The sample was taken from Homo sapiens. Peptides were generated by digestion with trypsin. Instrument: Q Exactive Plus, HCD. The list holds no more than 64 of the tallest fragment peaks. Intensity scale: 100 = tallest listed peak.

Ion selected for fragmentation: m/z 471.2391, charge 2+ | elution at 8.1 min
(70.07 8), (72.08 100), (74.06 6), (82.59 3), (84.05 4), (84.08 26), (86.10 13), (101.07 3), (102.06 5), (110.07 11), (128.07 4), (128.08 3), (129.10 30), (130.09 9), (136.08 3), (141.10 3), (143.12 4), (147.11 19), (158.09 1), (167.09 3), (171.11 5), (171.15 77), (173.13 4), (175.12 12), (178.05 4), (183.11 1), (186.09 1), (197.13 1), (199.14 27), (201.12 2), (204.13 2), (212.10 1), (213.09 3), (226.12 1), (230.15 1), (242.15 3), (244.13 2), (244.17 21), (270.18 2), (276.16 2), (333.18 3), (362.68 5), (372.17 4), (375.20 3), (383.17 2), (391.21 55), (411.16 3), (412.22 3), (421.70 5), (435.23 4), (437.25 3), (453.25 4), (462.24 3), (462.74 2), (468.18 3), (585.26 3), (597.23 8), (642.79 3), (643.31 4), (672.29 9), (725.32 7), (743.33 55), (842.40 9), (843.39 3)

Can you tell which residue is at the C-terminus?
Lysine, symbol K.

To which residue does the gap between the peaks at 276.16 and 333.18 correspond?
The observed gap, 57.02, agrees with the residue mass of glycine (G), 57.02.

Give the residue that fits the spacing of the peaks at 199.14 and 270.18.
Observed difference: 71.04. Matching residue: alanine (A). Residue mass: 71.04.

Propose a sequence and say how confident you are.
VVASDHGEK
Assignment confidence: near certain, 99%
Runners-up: -

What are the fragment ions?
mz,ion
147.11,y1
276.16,y2
333.18,y3
585.26,y5
672.29,y6
743.33,y7
372.17,y7^2
842.40,y8
421.70,y8^2
199.14,b2
270.18,b3
129.10,y1-H2O
130.09,y1-NH3
725.32,y7-H2O
171.15,a2
143.12,internal VA-CO
171.11,internal VA
411.16,internal ASDH
72.08,imm. V
84.05,imm. E-H2O
84.08,imm. K-NH3
102.06,imm. E
110.07,imm. H

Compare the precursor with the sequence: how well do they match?
The calculated value is m/z 471.2380, and the resulting error is +2.4 ppm.

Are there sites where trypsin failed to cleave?
None.

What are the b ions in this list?
b2 and b3.